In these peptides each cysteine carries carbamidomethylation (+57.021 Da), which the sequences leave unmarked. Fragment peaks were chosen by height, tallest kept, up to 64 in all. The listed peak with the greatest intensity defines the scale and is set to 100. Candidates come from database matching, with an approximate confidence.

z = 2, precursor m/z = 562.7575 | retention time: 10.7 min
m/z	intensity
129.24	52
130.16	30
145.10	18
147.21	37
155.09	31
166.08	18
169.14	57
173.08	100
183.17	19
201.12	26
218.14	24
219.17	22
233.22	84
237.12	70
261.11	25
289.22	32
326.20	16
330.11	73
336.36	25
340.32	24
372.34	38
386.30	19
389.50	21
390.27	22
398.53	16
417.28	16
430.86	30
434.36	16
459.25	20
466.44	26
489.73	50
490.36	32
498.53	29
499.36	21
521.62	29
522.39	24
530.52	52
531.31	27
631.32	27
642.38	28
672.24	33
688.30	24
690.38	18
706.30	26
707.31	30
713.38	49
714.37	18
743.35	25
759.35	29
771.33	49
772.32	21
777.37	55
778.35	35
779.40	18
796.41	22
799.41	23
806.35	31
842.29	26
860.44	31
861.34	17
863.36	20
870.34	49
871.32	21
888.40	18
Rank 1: EAM[Oxidation]ADRVVM[Oxidation]A [99%]
Monoisotopic mass: 1123.5002 Da | Explained intensity: 32% | Backbone bonds with an ion: 6 of 9 | Protein match: Ribosome modulation factor (rmf, P0AFW3) | Residues: 46-55 | Species: Escherichia coli | Observed mass: 1123.500 Da
Annotation: 173.08 is a2 | 183.17 is b2-H2O | 201.12 is b2 | 237.12 is y2 | 330.11 is b3-H2O | 389.50 is y7^2+ | 417.28 is y4-H2O | 498.53 is y9^2+ | 672.24 is b6-H2O | 688.30 is y6-H2O | 690.38 is b6 | 706.30 is y6 | 759.35 is y7-H2O | 771.33 is b7-H2O | 777.37 is y7 | 778.35 is y7 isotope | 888.40 is b8

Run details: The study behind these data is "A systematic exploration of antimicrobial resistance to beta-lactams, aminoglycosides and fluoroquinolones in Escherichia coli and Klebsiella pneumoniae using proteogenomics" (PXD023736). Origin (species): Escherichia coli. The digest was prepared with trypsin. Mass spectrometer Orbitrap Fusion Lumos, fragmentation HCD. Fragments were measured at unit resolution, so match them within 0.5 m/z.